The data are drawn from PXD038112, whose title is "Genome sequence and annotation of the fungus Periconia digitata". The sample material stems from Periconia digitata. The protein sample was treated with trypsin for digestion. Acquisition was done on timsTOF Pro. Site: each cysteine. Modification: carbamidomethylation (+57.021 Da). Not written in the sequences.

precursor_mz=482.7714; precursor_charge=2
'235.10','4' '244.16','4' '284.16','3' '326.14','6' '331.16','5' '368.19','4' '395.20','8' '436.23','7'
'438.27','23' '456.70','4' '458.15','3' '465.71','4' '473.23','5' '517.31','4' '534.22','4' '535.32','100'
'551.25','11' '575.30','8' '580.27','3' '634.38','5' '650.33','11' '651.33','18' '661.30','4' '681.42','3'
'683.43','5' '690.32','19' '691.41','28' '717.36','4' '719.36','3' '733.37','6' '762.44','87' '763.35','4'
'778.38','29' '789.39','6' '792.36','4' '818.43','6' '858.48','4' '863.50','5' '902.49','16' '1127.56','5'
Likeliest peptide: TTAGVPPPPK
Confidence in the match: 99%
Next best: none close
Elemental formula: C44H73N11O13 | Theoretical neutral mass: 963.5389 Da | Precursor mass error: -11.1 ppm | Intensity explained: 54% | Bonds covered: 8 of 9 | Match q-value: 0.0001 | Observed mass: 963.528 Da | Order not fixed by the main ion series: none
Ions assigned: 244.16 y2 | 331.16 b4 | 438.27 y4 | 535.32 y5 | 634.38 y6 | 691.41 y7 | 762.44 y8 | 818.43 b9 | 863.50 y9